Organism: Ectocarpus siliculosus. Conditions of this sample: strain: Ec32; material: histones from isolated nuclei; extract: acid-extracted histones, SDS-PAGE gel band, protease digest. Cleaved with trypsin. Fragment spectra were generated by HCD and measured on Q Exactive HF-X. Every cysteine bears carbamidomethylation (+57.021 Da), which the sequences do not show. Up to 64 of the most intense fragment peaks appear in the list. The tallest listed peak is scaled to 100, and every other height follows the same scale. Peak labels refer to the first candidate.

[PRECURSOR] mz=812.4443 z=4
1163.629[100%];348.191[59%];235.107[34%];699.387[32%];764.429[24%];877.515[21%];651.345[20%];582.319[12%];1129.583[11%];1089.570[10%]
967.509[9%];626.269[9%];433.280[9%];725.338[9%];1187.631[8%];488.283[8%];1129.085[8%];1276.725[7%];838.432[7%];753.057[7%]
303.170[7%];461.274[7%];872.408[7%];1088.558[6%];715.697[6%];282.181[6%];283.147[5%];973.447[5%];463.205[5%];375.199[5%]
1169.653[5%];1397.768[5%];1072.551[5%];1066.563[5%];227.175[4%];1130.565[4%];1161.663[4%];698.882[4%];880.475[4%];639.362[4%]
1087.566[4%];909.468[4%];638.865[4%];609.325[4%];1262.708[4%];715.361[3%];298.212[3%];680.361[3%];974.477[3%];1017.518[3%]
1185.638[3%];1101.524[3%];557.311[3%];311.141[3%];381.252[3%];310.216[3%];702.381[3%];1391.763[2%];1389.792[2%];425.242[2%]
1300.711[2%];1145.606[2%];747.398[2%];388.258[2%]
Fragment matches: 282.181: b(3); 348.191: internal-YLA; 375.199: y(3); 381.252: internal-PALV; 461.274: internal-LYLA; 488.283: y(4); 651.345: y(5); 747.398: y(6)-NH3; 753.057: b(22)³⁺; 764.429: y(6); 838.432: b(8); 877.515: y(7); 909.468: b(9); 1129.085: b(22)²⁺; 1129.583: b(22)²⁺ isotope; 1161.663: y(10); 1169.653: y(21)²⁺; 1262.708: y(11); 1391.763: y(12)
Possible peptides: {"IPALVDNDAPGGKPLHLFETGNILLYLAER": "highly likely"}
PTMs: none | Backbone bonds with an ion: 12 of 29 | Protein match: Glutathione S-transferase (GST, D7G2C3)